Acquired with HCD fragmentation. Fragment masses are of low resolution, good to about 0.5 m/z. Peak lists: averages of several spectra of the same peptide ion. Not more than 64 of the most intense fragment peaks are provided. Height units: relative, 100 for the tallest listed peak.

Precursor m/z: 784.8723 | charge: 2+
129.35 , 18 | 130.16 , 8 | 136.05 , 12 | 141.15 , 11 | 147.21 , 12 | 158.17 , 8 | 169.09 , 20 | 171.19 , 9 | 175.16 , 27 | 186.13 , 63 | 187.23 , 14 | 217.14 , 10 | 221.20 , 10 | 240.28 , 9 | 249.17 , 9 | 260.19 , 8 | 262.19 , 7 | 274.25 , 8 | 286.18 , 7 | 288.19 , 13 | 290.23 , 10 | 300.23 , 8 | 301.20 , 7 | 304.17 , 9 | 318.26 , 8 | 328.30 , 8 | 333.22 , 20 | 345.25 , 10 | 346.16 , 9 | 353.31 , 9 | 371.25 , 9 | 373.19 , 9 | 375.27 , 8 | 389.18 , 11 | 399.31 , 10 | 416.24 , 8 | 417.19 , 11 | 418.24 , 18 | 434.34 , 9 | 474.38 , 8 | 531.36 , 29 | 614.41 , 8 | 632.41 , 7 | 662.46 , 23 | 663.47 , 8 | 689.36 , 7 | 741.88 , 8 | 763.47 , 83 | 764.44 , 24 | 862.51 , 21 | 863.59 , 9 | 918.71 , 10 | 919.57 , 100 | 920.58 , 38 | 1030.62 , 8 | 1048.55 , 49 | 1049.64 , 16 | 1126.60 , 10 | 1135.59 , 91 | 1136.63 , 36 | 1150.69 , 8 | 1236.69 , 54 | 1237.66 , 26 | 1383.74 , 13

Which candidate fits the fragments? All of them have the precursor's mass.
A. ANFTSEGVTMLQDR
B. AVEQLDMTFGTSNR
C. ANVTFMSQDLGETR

Answer: A

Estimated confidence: very high
Peak identities: y8 (919.57) | y10 (1135.59) | y6 (763.47) | b2 (186.13) | y11 (1236.69) | y9 (1048.55) | y8 M+1 (920.58) | y10 M+1 (1136.63) | y4 (531.36) | y1 (175.16) | y11 M+1 (1237.66) | y6 M+1 (764.44) | y5 (662.46) | y7 (862.51) | b3 (333.22) | b2-NH3 (169.09) | y3 (418.24) | y9 M+1 (1049.64) | y12 (1383.74) | b4-NH3 (417.19) | y2 (290.23) | y7 M+1 (863.59) | b4 (434.34) | y5 M+1 (663.47) | y9-H2O (1030.62) | a2 or y1-NH3 (158.17) | b4-H2O (416.24) | b7-H2O (689.36) | b6-H2O (632.41)